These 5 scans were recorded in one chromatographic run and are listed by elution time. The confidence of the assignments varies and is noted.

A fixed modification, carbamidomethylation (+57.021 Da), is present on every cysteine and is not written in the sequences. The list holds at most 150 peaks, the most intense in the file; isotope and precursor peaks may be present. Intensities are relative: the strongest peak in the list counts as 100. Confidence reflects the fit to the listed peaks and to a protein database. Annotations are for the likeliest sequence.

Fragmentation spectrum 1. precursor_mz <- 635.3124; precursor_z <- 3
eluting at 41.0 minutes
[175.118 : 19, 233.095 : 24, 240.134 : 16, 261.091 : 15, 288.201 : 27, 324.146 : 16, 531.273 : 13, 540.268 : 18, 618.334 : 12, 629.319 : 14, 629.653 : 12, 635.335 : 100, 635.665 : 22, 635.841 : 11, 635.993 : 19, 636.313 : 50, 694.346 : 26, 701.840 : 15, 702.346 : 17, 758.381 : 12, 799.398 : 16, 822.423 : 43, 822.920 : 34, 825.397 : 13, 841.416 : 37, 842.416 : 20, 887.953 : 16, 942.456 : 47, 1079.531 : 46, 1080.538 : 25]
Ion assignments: y1 +R (175.118), y2 +L (288.201), y5 +YNE (694.346), y6 +F (841.416), y7 +T (942.456), y8 +H (1079.531), y8 2+ (540.268), y10 2+ +WH (701.840), y11 2+ +I (758.381), y12 2+ +K (822.423), b2 +ME (261.091), b6 (825.397), a2 (233.095), precursor-H2O 3+ (629.319), internal-WH (324.146), precursor-H2O 3+ isotope (629.653), y10 2+ isotope (702.346), y12 2+ isotope (822.920), y6 isotope (842.416), y8 isotope (1080.538)
Likeliest peptide: MEKIWHHTFYNELR 0.99

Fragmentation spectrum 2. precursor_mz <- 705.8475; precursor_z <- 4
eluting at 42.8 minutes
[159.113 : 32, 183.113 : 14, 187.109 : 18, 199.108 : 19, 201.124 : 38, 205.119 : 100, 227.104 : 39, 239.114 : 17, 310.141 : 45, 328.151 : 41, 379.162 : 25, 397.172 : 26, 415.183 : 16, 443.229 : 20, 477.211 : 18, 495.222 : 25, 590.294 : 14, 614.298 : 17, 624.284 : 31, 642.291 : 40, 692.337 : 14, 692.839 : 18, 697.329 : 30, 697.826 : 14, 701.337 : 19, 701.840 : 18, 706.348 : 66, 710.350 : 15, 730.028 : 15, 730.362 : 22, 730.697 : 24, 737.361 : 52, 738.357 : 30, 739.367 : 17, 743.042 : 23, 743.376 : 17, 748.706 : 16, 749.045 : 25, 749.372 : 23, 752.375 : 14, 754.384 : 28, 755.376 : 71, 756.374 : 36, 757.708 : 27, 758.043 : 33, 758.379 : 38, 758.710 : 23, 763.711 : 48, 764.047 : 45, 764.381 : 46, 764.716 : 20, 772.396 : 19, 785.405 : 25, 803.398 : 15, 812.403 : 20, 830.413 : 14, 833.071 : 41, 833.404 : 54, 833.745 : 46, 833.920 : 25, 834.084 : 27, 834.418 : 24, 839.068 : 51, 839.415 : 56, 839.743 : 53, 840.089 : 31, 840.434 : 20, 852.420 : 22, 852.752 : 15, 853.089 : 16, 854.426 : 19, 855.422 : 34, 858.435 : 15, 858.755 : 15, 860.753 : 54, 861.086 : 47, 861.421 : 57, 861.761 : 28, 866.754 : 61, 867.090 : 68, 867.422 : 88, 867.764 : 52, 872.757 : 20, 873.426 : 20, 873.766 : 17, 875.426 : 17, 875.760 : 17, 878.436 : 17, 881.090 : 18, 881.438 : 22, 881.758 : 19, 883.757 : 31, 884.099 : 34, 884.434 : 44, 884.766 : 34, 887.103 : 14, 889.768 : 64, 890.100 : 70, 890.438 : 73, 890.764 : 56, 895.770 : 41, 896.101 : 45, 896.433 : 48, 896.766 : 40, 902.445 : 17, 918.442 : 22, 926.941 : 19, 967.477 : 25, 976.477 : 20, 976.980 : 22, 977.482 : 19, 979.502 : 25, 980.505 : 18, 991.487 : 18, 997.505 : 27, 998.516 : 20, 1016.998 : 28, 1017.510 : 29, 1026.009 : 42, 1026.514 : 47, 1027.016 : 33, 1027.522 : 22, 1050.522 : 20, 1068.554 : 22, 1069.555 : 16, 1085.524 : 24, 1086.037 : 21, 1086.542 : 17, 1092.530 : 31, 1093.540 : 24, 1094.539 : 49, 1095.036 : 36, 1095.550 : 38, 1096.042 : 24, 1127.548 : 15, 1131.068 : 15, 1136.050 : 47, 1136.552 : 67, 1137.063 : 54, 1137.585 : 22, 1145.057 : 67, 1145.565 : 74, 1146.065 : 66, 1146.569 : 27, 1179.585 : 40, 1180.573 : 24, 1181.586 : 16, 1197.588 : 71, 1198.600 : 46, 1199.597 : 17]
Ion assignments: y2 +SV (205.119), y15 2+ (812.403), b4 (495.222), b5 +F (642.291), b6 +L (755.376), b7 +K[+114.0429] (997.505), b8 +A (1068.554), b9 +E (1197.588), b13 2+ (833.920), b15 2+ +GE (926.941), b16 2+ +V (976.477), b17 2+ +V (1026.009), b18 2+ +H (1094.539), b18 3+ (730.028), b19 2+ +T (1145.057), b19 3+ (763.711), b21 3+ +PE (839.068), b22 3+ +T (872.757), y2-H2O (187.109), y15-H2O 2+ (803.398), b4-H2O (477.211), b5-H2O (624.284), b6-H2O (737.361), b7-H2O (979.502), b8-H2O (1050.522), b9-H2O (1179.585), b9-NH3 (1180.573), b9-H2O 2+ (590.294), b15-NH3 2+ (918.442), b16-H2O 2+ (967.477), b17-H2O 2+ (1016.998), b18-H2O 2+ (1085.524), b19-H2O 2+ (1136.050), a2 (201.124), a5 (614.298), precursor-H2O 4+ (701.337), internal-TP (199.108), internal-EP (227.104), internal-HT (239.114), internal-TPE-H2O (310.141), internal-TPE (328.151), internal-PETS (415.183), internal-K[+114.0429]AE (443.229), b18 3+ isotope (730.362), b18 3+ 2nd isotope (730.697), b6 isotope (756.374), b19 3+ isotope (764.047), b19 3+ 2nd isotope (764.381), b19 3+ 3rd isotope (764.716), b13 2+ isotope (834.418), b16 2+ isotope (976.980), b16 2+ 2nd isotope (977.482), b7-H2O isotope (980.505), b7 isotope (998.516), b17 2+ isotope (1026.514), b17 2+ 2nd isotope (1027.016), b17 2+ 3rd isotope (1027.522), b8 isotope (1069.555), b18 2+ isotope (1095.036), b19-H2O 2+ isotope (1136.552), b19-H2O 2+ 2nd isotope (1137.063), b19 2+ isotope (1145.565), b19 2+ 2nd isotope (1146.065), b19 2+ 3rd isotope (1146.569), b9-NH3 isotope (1181.586), b9 isotope (1198.600), b9 2nd isotope (1199.597)
Likeliest peptide: EVEHFLK[+114.0429]AEPEKN[+0.9840]GEVVHTPETSV 0.85

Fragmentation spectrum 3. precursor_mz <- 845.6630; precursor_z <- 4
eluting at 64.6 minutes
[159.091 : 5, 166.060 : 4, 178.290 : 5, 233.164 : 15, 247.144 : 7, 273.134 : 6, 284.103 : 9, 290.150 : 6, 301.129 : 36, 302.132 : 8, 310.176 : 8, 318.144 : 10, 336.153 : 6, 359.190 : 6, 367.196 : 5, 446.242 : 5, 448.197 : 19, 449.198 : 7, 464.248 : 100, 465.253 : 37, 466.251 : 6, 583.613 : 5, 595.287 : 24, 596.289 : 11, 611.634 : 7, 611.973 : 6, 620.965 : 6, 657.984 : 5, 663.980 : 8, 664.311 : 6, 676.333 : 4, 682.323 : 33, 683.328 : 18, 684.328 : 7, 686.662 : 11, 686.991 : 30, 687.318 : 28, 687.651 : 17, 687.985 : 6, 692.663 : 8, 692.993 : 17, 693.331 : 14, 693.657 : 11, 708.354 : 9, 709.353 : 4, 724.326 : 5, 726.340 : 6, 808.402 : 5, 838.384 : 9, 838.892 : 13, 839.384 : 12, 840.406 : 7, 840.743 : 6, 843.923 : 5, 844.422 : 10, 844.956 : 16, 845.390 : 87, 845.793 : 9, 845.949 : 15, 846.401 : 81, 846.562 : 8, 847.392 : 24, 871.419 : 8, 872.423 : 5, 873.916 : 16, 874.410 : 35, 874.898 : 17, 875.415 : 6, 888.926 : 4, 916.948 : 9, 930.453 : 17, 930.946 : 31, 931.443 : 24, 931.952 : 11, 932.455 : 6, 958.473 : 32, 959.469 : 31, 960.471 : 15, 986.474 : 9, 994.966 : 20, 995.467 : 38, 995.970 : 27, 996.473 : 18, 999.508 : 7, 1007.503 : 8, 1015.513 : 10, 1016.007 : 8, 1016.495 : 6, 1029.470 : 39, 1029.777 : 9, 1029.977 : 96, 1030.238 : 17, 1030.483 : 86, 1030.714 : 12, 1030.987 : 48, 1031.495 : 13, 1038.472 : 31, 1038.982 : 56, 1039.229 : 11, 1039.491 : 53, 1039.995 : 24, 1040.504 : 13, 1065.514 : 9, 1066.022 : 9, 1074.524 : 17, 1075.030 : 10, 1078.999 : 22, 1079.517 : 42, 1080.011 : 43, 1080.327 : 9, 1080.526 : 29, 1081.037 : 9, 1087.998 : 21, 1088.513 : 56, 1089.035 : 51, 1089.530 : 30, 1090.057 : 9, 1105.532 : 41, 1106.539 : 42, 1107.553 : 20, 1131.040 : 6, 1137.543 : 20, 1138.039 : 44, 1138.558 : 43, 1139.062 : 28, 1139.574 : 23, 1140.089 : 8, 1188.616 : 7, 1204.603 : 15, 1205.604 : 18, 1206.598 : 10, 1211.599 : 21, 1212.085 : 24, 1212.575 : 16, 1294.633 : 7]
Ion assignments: y2 +YK (310.176), y3 +G (367.196), y4 +P (464.248), y5 +M (595.287), y6 +S (682.323), y8 +IY (958.473), y9 +F (1105.532), y10 +V (1204.603), b2 +YH (301.129), b3 +F (448.197), b5 +FL (708.354), b6 +Y (871.419), b7 +K (999.508), b13 2+ (838.384), b14 2+ +A (873.916), b15 2+ +L (930.453), b16 2+ +E (994.966), b17 2+ +S (1038.472), b17 3+ (692.663), b18 2+ +V (1087.998), b19 2+ +V (1137.543), y4-H2O (446.242), y9-NH3 (1088.513), y14-NH3 2+ (808.402), y15-NH3 2+ (843.923), b16-NH3 2+ (986.474), b17-H2O 2+ (1029.470), b17-NH3 2+ (1029.977), b18-H2O 2+ (1078.999), b18-NH3 2+ (1079.517), a2 (273.134), internal-VF (247.144), internal-PGY (318.144), b2 isotope (302.132), b3 isotope (449.198), y4 isotope (465.253), y5 isotope (596.289), y6 isotope (683.328), y6 2nd isotope (684.328), b17 3+ isotope (692.993), b17 3+ 2nd isotope (693.331), b5 isotope (709.353), b13 2+ isotope (838.892), y15-NH3 2+ isotope (844.422), b6 isotope (872.423), b14 2+ isotope (874.410), y8 isotope (959.469), y8 2nd isotope (960.471), b16 2+ isotope (995.467), b16 2+ 2nd isotope (995.970), b16 2+ 3rd isotope (996.473), b17-NH3 2+ isotope (1030.483), b17-NH3 2+ 2nd isotope (1030.987), b17-NH3 2+ 3rd isotope (1031.495), b17 2+ isotope (1038.982), b17 2+ 2nd isotope (1039.491), b17 2+ 3rd isotope (1039.995), b18-NH3 2+ isotope (1080.011), y9 isotope (1106.539), y9 2nd isotope (1107.553), b19 2+ isotope (1138.039), y10 isotope (1205.604), y10 2nd isotope (1206.598)
Likeliest peptide: YHFFLYKHTHEGDALESVVFIYSMPGYK isolated at M+1 0.99

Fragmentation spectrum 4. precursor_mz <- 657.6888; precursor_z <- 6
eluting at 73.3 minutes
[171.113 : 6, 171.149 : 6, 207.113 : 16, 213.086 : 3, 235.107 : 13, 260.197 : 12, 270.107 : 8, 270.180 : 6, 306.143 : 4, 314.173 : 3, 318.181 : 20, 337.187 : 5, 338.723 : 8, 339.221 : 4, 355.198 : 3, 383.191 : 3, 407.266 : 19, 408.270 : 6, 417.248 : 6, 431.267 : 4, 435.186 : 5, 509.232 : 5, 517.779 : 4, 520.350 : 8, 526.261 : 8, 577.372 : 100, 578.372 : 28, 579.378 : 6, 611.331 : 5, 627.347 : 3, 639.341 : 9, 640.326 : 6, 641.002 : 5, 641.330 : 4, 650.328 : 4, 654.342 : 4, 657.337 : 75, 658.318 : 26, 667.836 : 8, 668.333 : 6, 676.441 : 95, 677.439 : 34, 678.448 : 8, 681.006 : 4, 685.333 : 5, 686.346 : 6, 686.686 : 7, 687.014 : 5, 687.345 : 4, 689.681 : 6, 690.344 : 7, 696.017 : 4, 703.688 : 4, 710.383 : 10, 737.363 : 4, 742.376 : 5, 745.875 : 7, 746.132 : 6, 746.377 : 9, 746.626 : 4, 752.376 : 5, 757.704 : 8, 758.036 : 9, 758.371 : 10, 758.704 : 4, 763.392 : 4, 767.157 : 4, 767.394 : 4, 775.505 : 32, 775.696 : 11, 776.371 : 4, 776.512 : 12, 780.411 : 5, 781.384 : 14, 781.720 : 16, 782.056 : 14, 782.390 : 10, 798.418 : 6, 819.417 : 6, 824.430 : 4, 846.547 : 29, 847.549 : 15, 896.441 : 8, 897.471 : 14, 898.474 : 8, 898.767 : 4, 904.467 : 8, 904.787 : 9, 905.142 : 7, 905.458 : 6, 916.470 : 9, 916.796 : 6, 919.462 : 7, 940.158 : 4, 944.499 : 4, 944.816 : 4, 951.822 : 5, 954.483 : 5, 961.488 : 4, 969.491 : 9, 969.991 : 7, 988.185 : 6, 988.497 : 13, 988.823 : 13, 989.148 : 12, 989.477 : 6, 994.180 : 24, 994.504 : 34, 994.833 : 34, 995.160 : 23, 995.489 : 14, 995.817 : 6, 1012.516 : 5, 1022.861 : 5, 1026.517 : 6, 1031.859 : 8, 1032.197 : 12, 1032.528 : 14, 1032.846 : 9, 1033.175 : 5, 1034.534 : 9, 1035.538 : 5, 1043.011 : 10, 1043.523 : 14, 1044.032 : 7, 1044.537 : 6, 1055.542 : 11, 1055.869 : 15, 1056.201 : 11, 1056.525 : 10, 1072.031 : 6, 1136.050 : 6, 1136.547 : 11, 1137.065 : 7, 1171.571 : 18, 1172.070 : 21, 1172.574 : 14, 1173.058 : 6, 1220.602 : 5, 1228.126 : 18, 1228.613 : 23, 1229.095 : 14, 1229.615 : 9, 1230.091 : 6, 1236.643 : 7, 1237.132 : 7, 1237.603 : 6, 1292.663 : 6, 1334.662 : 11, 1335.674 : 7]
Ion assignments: y2 +LK (260.197), y3 +F (407.266), y4 +I (520.350), y5 +G (577.372), y6 +V (676.441), y6 2+ (338.723), y7 +V (775.505), y8 +A (846.547), b2 +YA (235.107), b3 +A (306.143), b4 +E (435.186), b6 +LH (685.333), b7 +L (798.418), b8 +V (897.471), b9 +H (1034.534), b9 2+ (517.779), b10 +W (1220.602), b11 +N (1334.662), b11 2+ (667.836), b13 2+ +PK (780.411), b16 2+ +YNT (969.491), b17 2+ +F (1043.011), b19 2+ +GE (1136.050), b19 3+ (757.704), b20 2+ +A (1171.571), b20 3+ (781.384), b21 2+ +L (1228.126), b23 3+ +KQ (904.467), b26 3+ +PDG (994.180), b27 3+ +I (1031.859), b28 3+ +A (1055.542), a2 (207.113), a6 (657.337), precursor-H2O 6+ (654.342), internal-GI (171.113), internal-PD (213.086), internal-PDG (270.107), internal-AVV (270.180), internal-AEL (314.173), internal-GIF (318.181), internal-PDGI (383.191), internal-VGIF (417.248), internal-GIFL (431.267), y6 2+ isotope (339.221), y3 isotope (408.270), y5 isotope (578.372), y5 2nd isotope (579.378), b11 2+ isotope (668.333), y6 isotope (677.439), y6 2nd isotope (678.448), b19 3+ isotope (758.036), b19 3+ 2nd isotope (758.371), b19 3+ 3rd isotope (758.704), y7 isotope (776.512), b20 3+ isotope (781.720), b20 3+ 2nd isotope (782.056), b20 3+ 3rd isotope (782.390), y8 isotope (847.549), b8 isotope (898.474), b16 2+ isotope (969.991), b27 3+ isotope (1032.197), b27 3+ 2nd isotope (1032.528), b9 isotope (1035.538), b28 3+ isotope (1055.869), b28 3+ 2nd isotope (1056.201), b19 2+ isotope (1136.547), b20 2+ isotope (1172.070), b20 2+ 2nd isotope (1172.574), b11 isotope (1335.674)
Likeliest peptide: YAAELHLVHWNPKYNTFGEALKQPDGIAVVGIFLK isolated at M+2 0.95

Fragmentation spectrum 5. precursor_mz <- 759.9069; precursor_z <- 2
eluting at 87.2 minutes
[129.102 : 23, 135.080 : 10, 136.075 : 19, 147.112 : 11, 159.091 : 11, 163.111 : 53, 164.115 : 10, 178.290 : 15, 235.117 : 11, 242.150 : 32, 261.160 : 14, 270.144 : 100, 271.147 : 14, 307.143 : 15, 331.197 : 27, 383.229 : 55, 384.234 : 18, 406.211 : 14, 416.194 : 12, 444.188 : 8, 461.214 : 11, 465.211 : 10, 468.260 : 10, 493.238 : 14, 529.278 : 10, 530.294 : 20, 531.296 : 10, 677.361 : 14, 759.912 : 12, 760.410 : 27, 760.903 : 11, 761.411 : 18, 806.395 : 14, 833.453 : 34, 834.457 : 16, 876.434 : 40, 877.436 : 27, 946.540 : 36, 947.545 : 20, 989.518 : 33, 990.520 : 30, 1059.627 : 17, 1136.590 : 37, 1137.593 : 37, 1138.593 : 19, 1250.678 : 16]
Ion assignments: y1 +K (147.112), y3 +PS (331.197), y4 +H (468.260), y7 +FNF (876.434), y8 +I (989.518), y9 +F (1136.590), b3 +[+27.9949]-AGL (270.144), b4 +L (383.229), b5 +F (530.294), y1-H2O (129.102), a3 (242.150), precursor 2+ (759.912), internal-HP (235.117), internal-LF (261.160), b3 isotope (271.147), b4 isotope (384.234), b5 isotope (531.296), y7 isotope (877.436), y8 isotope (990.520), y9 isotope (1137.593), y9 2nd isotope (1138.593)
Likeliest peptide: [+27.9949]-AGLLFIFNFHPSK 0.80

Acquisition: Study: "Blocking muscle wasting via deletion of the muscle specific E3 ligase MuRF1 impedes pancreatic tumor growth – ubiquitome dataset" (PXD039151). Organism of origin: Mus musculus. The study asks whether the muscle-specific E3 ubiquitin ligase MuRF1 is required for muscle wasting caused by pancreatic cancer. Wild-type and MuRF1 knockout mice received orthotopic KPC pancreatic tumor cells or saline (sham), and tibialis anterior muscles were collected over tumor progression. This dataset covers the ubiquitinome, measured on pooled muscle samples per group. Tibialis anterior muscles pooled per group (3-6 mice), proteins extracted and trypsin digested, diGly (K-ε-GG) peptides enriched with the PTMScan Ubiquitin Remnant Motif kit, LC-MS/MS on Orbitrap Fusion Lumos. Conditions of this sample: material: tibialis anterior muscle (pooled); extract: diGly (K-ε-GG) ubiquitin remnant peptide enrichment. Enzyme: trypsin. Setup: Orbitrap Fusion Lumos, HCD.